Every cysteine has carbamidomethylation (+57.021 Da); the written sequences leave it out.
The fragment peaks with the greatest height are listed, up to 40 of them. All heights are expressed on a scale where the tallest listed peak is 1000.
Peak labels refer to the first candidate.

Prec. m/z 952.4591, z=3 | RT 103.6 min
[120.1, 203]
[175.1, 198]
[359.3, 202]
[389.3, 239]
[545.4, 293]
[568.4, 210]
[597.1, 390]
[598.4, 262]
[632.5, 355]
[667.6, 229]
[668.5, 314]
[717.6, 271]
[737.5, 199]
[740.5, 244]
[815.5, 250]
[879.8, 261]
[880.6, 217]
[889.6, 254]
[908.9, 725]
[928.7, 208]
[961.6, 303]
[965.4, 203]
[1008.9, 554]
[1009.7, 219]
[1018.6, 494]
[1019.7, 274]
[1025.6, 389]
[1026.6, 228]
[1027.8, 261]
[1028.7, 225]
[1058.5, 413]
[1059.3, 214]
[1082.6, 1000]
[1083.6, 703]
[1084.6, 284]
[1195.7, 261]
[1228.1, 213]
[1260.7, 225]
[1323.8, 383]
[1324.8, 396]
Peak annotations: y1 = 175.1, y3 = 389.3, y5 = 545.4, y9 = 1025.6, y10 = 1082.6, y11 = 1195.7, y11++ = 598.4, y13 = 1323.8, b8 = 737.5, b13++ = 568.4, b14++ = 597.1, b15++ = 632.5, b17++ = 717.6, Imm-F = 120.1, y9 M+1 = 1026.6, y10 M+1 = 1083.6, y13 M+1 = 1324.8
Best hit: SFSESAGAAAANAGAAVVGAIGGFM[Oxidation]EGVVDR (0.90)
Modified residues: oxidation on M25
Elemental formula: C121H191N35O43S
Precursor error: -0.0 ppm
Intensity explained: 47%
Source protein: Serine/threonine-protein phosphatase (TGME49_269460, S8G9D7)
Order taken from the database: S1-A8, A9-A13, A16-V17, G19-A20, G23-E26, G27-V28, V29-D30

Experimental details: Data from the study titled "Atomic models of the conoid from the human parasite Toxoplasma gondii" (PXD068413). Species of origin: Toxoplasma gondii. Proteins were digested with trypsin. The instrument in this experiment was Orbitrap Eclipse. Low-resolution MS/MS; allow 0.5 m/z on fragment masses.